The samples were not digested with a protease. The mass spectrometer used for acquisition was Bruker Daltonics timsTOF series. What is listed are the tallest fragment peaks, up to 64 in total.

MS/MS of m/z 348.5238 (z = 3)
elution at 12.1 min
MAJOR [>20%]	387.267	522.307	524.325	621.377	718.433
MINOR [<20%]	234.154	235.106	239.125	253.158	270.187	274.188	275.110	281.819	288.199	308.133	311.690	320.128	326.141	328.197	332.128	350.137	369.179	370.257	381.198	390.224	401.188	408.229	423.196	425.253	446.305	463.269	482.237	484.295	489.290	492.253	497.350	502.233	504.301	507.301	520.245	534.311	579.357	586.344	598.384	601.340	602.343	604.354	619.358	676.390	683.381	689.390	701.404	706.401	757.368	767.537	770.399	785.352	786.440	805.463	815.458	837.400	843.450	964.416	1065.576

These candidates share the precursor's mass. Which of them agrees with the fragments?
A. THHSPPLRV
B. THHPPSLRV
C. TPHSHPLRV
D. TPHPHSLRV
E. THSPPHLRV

Option: E; peptide: THSPPHLRV.

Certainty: 90%
Assignments: LR internal at 270.187 | y2 at 274.188 | b3-H2O at 308.133 | b3 at 326.141 | y3 at 387.267 | b4 at 423.196 | a5 at 492.253 | b5-H2O at 502.233 | PHLR internal at 504.301 | y4-NH3 at 507.301 | b5 at 520.245 | y4 at 524.325 | y5-NH3 at 604.354 | y5 at 621.377 | y6-NH3 at 701.404 | y6 at 718.433 | b7 at 770.399 | y7 at 805.463